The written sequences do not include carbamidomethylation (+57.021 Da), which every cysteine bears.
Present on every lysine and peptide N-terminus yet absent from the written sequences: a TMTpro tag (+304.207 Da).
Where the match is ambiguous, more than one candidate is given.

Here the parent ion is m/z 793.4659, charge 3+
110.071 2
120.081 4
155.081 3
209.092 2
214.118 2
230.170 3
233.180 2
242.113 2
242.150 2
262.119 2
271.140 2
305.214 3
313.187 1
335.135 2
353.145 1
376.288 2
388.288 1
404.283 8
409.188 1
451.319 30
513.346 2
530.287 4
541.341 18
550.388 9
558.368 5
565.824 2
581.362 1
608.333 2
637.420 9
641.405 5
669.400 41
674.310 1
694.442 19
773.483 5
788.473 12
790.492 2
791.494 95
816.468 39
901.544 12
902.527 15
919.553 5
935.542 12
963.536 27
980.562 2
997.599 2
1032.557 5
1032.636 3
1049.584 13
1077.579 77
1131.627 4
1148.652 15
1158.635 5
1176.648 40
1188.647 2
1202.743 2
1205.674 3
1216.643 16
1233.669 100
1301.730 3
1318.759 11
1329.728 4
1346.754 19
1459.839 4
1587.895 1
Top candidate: VHQFFNVGLIQPGSVK
Probability correct: 99%
Precursor error: -0.4 ppm
Share of listed intensity explained: 95%
Bond coverage: 15 of 15
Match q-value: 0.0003
Protein: Complement C3 (C3, P01026)
Species: Rattus norvegicus
Observed mass: 2377.376 Da
Residues the ladder does not order: none
Assigned peaks:
* 110.071 = imm H
* 120.081 = imm F
* 155.081 = internal-PG
* 214.118 = internal-NV
* 242.113 = internal-PGS
* 242.150 = internal-IQ
* 262.119 = internal-FN
* 271.140 = internal-NVG
* 305.214 = whole tag
* 376.288 = a1
* 404.283 = b1
* 409.188 = internal-FFN
* 451.319 = y1
* 513.346 = a2
* 530.287 = b6-H2O++
* 541.341 = b2
* 550.388 = y2
* 608.333 = b8-H2O++
* 637.420 = y3
* 641.405 = a3
* 669.400 = b3
* 694.442 = y4
* 773.483 = y5-H2O
* 788.473 = a4
* 791.494 = y5
* 816.468 = b4
* 901.544 = y6-H2O
* 902.527 = y6-NH3
* 919.553 = y6
* 935.542 = a5
* 963.536 = b5
* 1032.636 = y7
* 1049.584 = a6
* 1077.579 = b6
* 1148.652 = a7
* 1158.635 = b7-H2O
* 1176.648 = b7
* 1202.743 = y9
* 1205.674 = a8
* 1216.643 = b8-NH3
* 1233.669 = b8
* 1318.759 = a9
* 1329.728 = b9-NH3
* 1346.754 = b9
* 1459.839 = b10
* 1587.895 = b11

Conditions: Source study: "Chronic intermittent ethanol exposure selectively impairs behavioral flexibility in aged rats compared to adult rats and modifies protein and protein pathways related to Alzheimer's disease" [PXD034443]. The sample derives from Rattus norvegicus. The sample: material: hippocampus; time: aged (70 weeks old at start); tmt mix: ethanol gavage and water gavage rats; fraction: 2. For digestion, trypsin was used. Instrument | Q Exactive HF.